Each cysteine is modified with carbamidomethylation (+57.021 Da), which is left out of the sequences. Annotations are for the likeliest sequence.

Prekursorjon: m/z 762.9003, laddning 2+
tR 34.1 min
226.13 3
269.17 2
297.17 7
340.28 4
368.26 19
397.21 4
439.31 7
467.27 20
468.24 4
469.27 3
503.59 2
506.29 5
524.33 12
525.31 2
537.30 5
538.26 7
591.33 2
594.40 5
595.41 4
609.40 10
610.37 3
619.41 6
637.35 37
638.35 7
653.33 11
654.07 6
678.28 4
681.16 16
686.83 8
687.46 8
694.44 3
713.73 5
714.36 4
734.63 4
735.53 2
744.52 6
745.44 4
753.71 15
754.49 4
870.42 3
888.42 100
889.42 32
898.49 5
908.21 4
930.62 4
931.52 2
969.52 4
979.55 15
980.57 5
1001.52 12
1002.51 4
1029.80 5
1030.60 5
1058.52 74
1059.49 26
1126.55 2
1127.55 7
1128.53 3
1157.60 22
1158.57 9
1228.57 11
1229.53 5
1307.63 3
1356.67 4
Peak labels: y5 591.33, y6 678.28, y8 888.42, y9 1001.52, y10 1058.52, y11 1157.60, y12 1228.57, y14 1356.67, y15++ 714.36, b3 226.13, b4 297.17, b5 368.26, b6 467.27, b7 524.33, b8 637.35, b14 1307.63, y8-H2O 870.42, b7-H2O 506.29, b8-H2O 619.41, a4 269.17, a5 340.28, a6 439.31, a8 609.40, prec-H2O++ 753.71, b6 isotope 468.24, b7 isotope 525.31, b8 isotope 638.35, y8 isotope 889.42, y9 isotope 1002.51, y10 isotope 1059.49, y11 isotope 1158.57, y12 isotope 1229.53
Top hit: PAGAAVGIPLSEDEAK
Probability: 0.99
Next best: none
Monoisotopic mass: 1523.7831 Da | Precursor error: +1.9 ppm | Bonds covered: 11 of 15 | Precursor neutral mass: 1523.786 Da

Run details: Mass spectrometer Orbitrap Fusion ETD, fragmentation CID. Expect fragment mass errors of up to 0.5 m/z. No biological sample was used; the peptides were synthesised.